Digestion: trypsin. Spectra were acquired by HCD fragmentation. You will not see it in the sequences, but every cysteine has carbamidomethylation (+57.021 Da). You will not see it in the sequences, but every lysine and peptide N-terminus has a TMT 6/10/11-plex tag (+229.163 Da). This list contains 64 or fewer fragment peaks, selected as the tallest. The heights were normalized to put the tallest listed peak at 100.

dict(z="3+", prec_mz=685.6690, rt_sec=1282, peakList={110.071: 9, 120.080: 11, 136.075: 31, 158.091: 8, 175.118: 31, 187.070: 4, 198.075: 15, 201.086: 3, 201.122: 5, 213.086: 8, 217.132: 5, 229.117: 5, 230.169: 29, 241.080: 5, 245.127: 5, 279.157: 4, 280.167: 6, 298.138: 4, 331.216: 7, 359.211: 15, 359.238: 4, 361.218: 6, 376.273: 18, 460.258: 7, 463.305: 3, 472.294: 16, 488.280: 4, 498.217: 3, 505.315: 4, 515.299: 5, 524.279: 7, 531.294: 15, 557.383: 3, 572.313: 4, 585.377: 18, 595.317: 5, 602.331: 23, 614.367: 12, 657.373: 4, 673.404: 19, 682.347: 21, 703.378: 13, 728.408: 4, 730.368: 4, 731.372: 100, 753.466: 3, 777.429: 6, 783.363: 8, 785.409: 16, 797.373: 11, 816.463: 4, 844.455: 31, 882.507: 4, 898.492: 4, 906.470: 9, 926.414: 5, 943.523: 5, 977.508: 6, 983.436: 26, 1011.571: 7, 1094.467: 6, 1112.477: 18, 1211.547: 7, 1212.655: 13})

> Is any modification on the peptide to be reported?
No modification to report.

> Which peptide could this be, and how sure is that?
TEAAEIVEGEDSAYSVR (0.99)

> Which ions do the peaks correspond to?
b5 731.372, b6 844.455, Y immonium 136.075, y1 175.118, cleaved tag 230.169, y9 983.436, b4 602.331, y6 682.347, y10 1112.477, b3 531.294, a5 703.378, y7 797.373, y1-17 158.091, y4 524.279, b1 331.216, y11 1211.547, b2 460.258, y10-18 1094.467, y3 361.218, b7 943.523, internal-VE-28 201.122, y5 595.317, y8 926.414, internal-VE 229.117, a6 816.463, internal-EG 187.070, internal-EA 201.086
Another precursor seems to contribute: ELIPAEEALR/2 at m/z 685.39, with y3 359.238, b2 472.294, y4 488.280, b3 585.377, b5 753.466, y7 785.409, b6 882.507, y8 898.492, y9 1011.571